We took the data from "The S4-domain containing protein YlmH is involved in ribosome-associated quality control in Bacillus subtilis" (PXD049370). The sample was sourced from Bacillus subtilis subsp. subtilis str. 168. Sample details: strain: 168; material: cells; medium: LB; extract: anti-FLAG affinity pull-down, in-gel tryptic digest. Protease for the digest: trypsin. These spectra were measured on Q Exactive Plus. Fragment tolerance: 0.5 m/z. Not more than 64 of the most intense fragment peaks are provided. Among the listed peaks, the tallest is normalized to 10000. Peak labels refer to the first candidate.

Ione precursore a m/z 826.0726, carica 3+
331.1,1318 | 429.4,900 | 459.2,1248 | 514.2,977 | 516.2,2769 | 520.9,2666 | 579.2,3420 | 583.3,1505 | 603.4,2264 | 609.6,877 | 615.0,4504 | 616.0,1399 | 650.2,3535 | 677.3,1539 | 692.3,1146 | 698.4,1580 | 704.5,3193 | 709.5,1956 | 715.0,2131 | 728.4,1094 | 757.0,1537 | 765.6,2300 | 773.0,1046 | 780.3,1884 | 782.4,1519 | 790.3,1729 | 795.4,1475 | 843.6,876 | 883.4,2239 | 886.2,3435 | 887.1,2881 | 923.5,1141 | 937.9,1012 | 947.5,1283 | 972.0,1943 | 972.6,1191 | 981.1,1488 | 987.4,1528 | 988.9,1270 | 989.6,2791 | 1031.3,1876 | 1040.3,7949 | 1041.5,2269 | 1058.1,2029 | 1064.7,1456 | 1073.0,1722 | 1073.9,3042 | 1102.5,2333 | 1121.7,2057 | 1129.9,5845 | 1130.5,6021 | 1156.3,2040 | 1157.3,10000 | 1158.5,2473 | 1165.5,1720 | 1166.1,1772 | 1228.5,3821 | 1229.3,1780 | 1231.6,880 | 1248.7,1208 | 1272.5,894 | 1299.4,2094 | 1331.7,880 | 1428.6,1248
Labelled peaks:
331.1: y3+
459.2: y4+
516.2: y5+ or b5+
579.2: b11++
603.4: y6+
615.0: b12++
650.2: b13++
704.5: y7+
715.0: b14++
765.6: b15++
886.2: b8+
947.5: y9+
972.0: b19-H2O++ or y19-H2O++
981.1: y19++ or b19++
987.4: b9+
1040.3: b10-H2O+
1041.5: b10-H2O+ iso1
1073.9: b21++
1130.5: b22++
1157.3: b11+
1165.5: b23++
1228.5: b12+
1248.7: y12+
1299.4: b13+
1428.6: b14+
Call: [+26.0157]-VSDTSEQLTAVAAETNETSGQIAK
Assignment confidence: 75%
Next best: n/a
Observed mass: 2475.196 Da